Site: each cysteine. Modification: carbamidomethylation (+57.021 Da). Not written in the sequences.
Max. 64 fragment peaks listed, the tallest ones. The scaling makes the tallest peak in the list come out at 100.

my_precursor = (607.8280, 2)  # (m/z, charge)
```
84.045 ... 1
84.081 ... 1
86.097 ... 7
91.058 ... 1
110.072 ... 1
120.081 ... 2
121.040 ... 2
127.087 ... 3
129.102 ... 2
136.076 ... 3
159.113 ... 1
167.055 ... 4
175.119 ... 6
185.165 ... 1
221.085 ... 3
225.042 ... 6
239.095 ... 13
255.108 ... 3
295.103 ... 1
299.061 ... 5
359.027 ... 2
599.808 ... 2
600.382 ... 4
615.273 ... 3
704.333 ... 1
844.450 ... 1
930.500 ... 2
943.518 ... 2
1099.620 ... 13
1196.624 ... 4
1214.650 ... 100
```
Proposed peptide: DRVEDVVLNR, high, 99%
PTMs: none | Chemical formula: C50H87N17O18 | Mass error: -0.0 ppm | Matched intensity: 69% | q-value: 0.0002 | Species: Pseudomonas aeruginosa | Measured neutral mass: 1213.641 Da | Order taken from the database: E4-D5, V6-N9
Annotated peaks:
| m/z | ion |
|---|---|
| 175.119 | y1 +R |
| 600.382 | y5 |
| 844.450 | y7 +ED |
| 943.518 | y8 +V |
| 1099.620 | y9 +R |
| 615.273 | b5 |
| 255.108 | b2-NH3 |
| 1214.650 | precursor |
| 84.045 | immonium E-H2O |
| 86.097 | immonium L/I |

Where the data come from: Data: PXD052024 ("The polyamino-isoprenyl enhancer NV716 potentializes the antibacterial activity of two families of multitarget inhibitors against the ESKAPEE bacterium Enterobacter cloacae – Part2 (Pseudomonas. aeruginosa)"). Sample source (organism): Pseudomonas aeruginosa BWHPSA046. Experimental condition: strain: PAO1; material: total cell lysate; extract: streptavidin enrichment of desthiobiotin-clicked proteins. Digestion of the proteins employed trypsin. Instrument | Q Exactive Plus. Note that fragments of known charge are reported as if singly charged.